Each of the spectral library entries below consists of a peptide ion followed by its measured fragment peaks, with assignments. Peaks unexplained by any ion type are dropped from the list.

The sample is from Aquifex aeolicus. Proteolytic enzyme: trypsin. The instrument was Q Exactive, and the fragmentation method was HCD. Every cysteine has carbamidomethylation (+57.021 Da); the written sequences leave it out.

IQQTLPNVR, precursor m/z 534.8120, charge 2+
175.119	152	y(1)
212.103	93	PN internal
225.123	155	b(2)-NH3
230.113	41	QT internal
242.149	309	b(2)
257.125	45	QQ internal
405.237	84	y(7)-H2O 2+
453.249	43	b(4)-H2O
468.259	83	y(4)-NH3
469.266	293	y(8)-H2O 2+
485.283	595	y(4)
598.369	141	y(5)
699.414	432	y(6)
809.466	107	y(7)-H2O
827.474	999	y(7)
938.504	127	y(8)-NH3
955.529	53	y(8)
Conf.: near certain, 99%

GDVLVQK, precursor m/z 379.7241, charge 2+
173.056	272	b(2)
185.165	302	VL-CO internal
187.108	250	DV-CO internal
213.160	281	VL internal
215.102	38	DV internal
228.134	261	VQ internal
244.129	92	a(3)
254.114	30	b(3)-H2O
257.161	330	y(2)-H2O
258.144	484	y(2)-NH3
272.124	302	b(3)
275.171	453	y(2)
293.699	49	y(5) 2+
312.230	65	VLV internal
328.189	30	DVL internal
341.219	120	LVQ internal
357.213	46	y(3)-NH3
367.199	39	b(4)-H2O
374.240	741	y(3)
385.206	38	b(4)
470.299	53	y(4)-NH3
487.324	999	y(4)
569.363	35	y(5)-NH3
586.392	450	y(5)
Conf.: very likely, 90%

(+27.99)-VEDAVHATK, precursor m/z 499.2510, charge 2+
209.104	222	HA internal
227.066	99	ED-H2O internal
229.119	74	a(2)
230.150	45	y(2)-H2O
237.135	38	VH internal
239.103	105	b(2)-H2O
245.077	107	ED internal
248.160	239	y(2)
257.113	577	b(2)
301.187	48	y(3)-H2O
308.173	145	AVH internal
310.151	79	HAT internal
313.684	102	y(6) 2+
319.198	445	y(3)
354.130	88	b(3)-H2O
371.198	190	y(7) 2+
372.140	540	b(3)
379.210	77	AVHA internal
415.183	32	a(4)
417.194	32	b(8)-H2O 2+
423.198	136	DAVH internal
425.167	63	b(4)-H2O
426.714	320	y(8)-H2O 2+
435.720	103	y(8) 2+
438.246	139	y(4)-H2O
443.177	284	b(4)
456.257	676	y(4)
490.246	292	parent-H2O 2+
537.314	53	y(5)-H2O
542.248	48	b(5)
555.325	446	y(5)
608.355	45	y(6)-H2O
626.363	491	y(6)
661.294	59	b(6)-H2O
679.303	184	b(6)
723.383	96	y(7)-H2O
724.366	39	y(7)-NH3
732.334	38	b(7)-H2O
741.389	999	y(7)
750.335	102	b(7)
851.386	72	b(8)
852.417	163	y(8)-H2O
870.427	118	y(8)
Conf.: very likely, 90%

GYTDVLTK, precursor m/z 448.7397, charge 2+
185.165	20	VL-CO internal
187.144	37	LT-CO internal
189.087	11	TD-CO internal
193.097	999	a(2)
197.129	14	LT-H2O internal
199.071	15	TD-H2O internal
213.160	23	VL internal
215.139	49	LT internal
217.082	43	TD internal
221.092	134	b(2)
230.150	46	y(2)-H2O
248.160	276	y(2)
298.140	17	TDV-H2O internal
314.208	20	VLT internal
316.150	176	TDV internal
322.139	16	b(3)
328.185	13	DVL internal
329.691	18	y(6)-H2O 2+
343.233	19	y(3)-H2O
361.244	144	y(3)
411.223	70	y(7)-H2O 2+
419.156	23	b(4)-H2O
429.236	50	TDVL internal
439.734	131	parent-H2O 2+
442.301	13	y(4)-H2O
460.312	169	y(4)
518.224	42	b(5)-H2O
557.329	14	y(5)-H2O
575.340	161	y(5)
631.305	28	b(6)-H2O
658.379	44	y(6)-H2O
676.387	646	y(6)
Conf.: near certain, 99%

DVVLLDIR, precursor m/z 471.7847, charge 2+
175.119	272	y(1)
185.165	141	VL-CO internal
187.108	999	a(2)
199.181	198	LL-CO internal
201.124	250	LD-CO internal
213.159	81	VL internal
215.102	522	b(2)
227.175	261	LL internal
229.117	46	LD internal
271.176	70	y(2)-NH3
288.202	947	y(2)
314.171	172	b(3)
403.231	92	y(3)
516.314	269	y(4)
629.397	585	y(5)
728.468	678	y(6)
Conf.: near certain, 99%

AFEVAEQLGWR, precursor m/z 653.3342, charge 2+
175.119	244	y(1)
191.118	727	a(2)
201.123	136	EV-CO internal
219.113	612	b(2)
229.118	76	EV internal
277.118	104	FE internal
348.155	378	b(3)
361.196	67	y(2)
418.219	245	y(3)
447.224	69	b(4)
531.304	145	y(4)
659.362	213	y(5)
788.409	358	y(6)
859.441	999	y(7)
958.509	528	y(8)
1069.551	67	y(9)-H2O
1087.552	424	y(9)
Conf.: near certain, 99%